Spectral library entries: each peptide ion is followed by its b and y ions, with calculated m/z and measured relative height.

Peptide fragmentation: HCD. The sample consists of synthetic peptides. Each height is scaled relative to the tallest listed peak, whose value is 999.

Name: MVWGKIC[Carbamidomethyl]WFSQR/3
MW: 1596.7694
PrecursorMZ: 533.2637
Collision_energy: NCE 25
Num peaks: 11
175.119 30 y1
231.116 130 b2
390.210 30 y3
537.278 40 y4
562.787 40 y8^2
591.298 150 y9^2
684.338 999 y10^2
723.357 40 y5
733.872 140 y11^2
883.388 70 y6
996.472 50 y7

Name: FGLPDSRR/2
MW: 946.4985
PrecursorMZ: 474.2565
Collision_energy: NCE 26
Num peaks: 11
175.119 350 y1
205.097 390 b2
315.670 999 y5^2
318.181 270 b3
372.212 230 y6^2
400.722 180 y7^2
418.252 370 y3
530.261 50 b5
630.332 430 y5
773.394 170 b7
800.437 30 y7

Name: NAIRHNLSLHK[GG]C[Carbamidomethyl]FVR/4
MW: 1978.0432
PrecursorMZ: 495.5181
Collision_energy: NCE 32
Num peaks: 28
175.119 350 y1
186.087 170 b2
274.187 80 y2
296.669 90 b5^2
353.691 160 b6^2
410.233 30 b7^2
412.216 180 y5^2
421.256 210 y3
453.749 80 b8^2
455.272 80 b4
480.745 969 y6^2
508.933 60 y11^3
537.287 140 y7^2
560.967 260 y12^3
580.803 779 y8^2
581.286 999 y4
592.331 150 b5
598.662 989 y13^3
602.318 420 b14^3
622.341 779 y14^3
637.345 270 y9^2
694.367 190 y10^2
706.374 110 b6
762.896 70 y11^2
823.424 619 y5
960.483 260 y6
1073.567 80 y7
1160.599 50 y8

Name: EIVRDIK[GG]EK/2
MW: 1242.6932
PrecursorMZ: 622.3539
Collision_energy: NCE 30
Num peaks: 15
147.113 599 y1
243.134 180 b2
276.155 450 y2
498.303 100 b4
501.291 190 y7^2
518.293 330 y3
549.301 190 b8^2
557.833 330 y8^2
631.377 340 y4
726.414 569 b6
746.404 170 y5
902.505 100 y6
968.552 819 b7
1001.574 180 y7
1097.595 999 b8

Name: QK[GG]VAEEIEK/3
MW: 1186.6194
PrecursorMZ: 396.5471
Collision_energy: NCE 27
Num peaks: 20
147.113 539 y1
186.106 80 b2^2
195.123 50 y3^2
235.640 60 b3^2
259.645 10 y4^2
276.155 669 y2
324.166 10 y5^2
335.680 20 b5^2
359.685 50 y6^2
371.204 180 b2
389.239 699 y3
470.272 160 b3
518.282 999 y4
530.288 60 y8^2
541.309 70 b4
647.325 829 y5
670.352 70 b5
718.362 809 y6
799.394 110 b6
817.430 360 y7

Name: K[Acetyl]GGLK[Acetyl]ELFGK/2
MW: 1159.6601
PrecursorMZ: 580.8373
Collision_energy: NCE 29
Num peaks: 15
147.113 749 y1
204.134 739 y2
228.134 589 b2
285.156 470 b3
351.203 599 y3
398.240 170 b4
464.287 150 y4
568.345 140 b5
593.329 330 y5
763.435 519 y6
810.472 110 b7
933.540 749 y8
957.540 160 b8
990.562 999 y9
1014.562 120 b9

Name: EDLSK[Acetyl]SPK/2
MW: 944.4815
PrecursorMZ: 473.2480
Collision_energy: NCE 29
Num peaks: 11
147.113 200 y1
244.166 300 y2
245.077 210 b2
294.671 50 y5^2
331.198 609 y3
351.213 140 y6^2
358.161 10 b3
501.303 310 y4
588.335 999 y5
701.419 260 y6
816.446 100 y7

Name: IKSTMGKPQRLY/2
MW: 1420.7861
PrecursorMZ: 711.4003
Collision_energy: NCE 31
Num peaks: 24
182.081 10 y1
242.186 240 b2
329.218 100 b3
430.266 30 b4
431.251 20 y7^2
451.266 50 y3
496.771 50 y8^2
547.295 80 y9^2
561.307 60 b5
564.321 100 b10^2
579.325 30 y4
590.811 599 y10^2
618.328 30 b6
620.863 110 b11^2
654.858 579 y11^2
676.378 999 y5
746.423 160 b7
804.473 120 y6
861.494 509 y7
971.534 20 b9
992.535 250 y8
1093.582 220 y9
1180.614 759 y10
1308.709 30 y11